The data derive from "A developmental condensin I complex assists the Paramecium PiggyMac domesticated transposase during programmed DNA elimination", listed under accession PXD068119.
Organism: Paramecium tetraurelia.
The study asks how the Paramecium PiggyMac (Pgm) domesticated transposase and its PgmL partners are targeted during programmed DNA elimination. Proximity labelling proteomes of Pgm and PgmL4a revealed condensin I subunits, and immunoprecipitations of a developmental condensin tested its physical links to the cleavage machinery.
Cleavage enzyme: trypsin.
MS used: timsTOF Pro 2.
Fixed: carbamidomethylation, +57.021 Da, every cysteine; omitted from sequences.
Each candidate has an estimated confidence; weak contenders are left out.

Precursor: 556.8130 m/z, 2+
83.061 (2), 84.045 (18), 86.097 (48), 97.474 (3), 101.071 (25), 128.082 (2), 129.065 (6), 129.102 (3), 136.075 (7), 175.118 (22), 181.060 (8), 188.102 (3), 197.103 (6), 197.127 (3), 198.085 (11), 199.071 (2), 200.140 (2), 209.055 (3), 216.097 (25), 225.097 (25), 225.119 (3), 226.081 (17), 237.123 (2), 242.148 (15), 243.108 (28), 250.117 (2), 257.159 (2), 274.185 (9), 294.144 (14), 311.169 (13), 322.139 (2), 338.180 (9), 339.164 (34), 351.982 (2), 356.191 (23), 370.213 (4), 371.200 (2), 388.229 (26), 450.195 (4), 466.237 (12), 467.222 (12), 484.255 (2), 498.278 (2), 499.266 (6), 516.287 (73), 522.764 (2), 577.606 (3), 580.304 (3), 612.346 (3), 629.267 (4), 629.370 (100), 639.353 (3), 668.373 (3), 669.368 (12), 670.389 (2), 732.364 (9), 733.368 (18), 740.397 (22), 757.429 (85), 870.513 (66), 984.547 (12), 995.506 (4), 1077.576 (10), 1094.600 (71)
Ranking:
1) QNLQIQNVR	0.99
Modifications: none
Precursor error: +1.5 ppm
Backbone bonds with an ion: 8 of 8
Neutral mass: 1111.611 Da
What each peak is:
629.370  y5
757.429  y6
516.287  y4
870.513  y7
86.097  imm(L/I)
339.164  b3-NH3
243.108  b2
388.229  y3
101.071  a1
225.097  b2-H2O
356.191  b3
175.118  y1
740.397  y6-NH3
84.045  imm(Q-NH3)
226.081  b2-NH3
242.148  int. LQ
984.547  y8
467.222  b4-NH3
466.237  b4-H2O
338.180  b3-H2O
274.185  y2
580.304  b5-NH3
612.346  y5-NH3
371.200  y3-NH3
498.278  y4-H2O
257.159  y2-NH3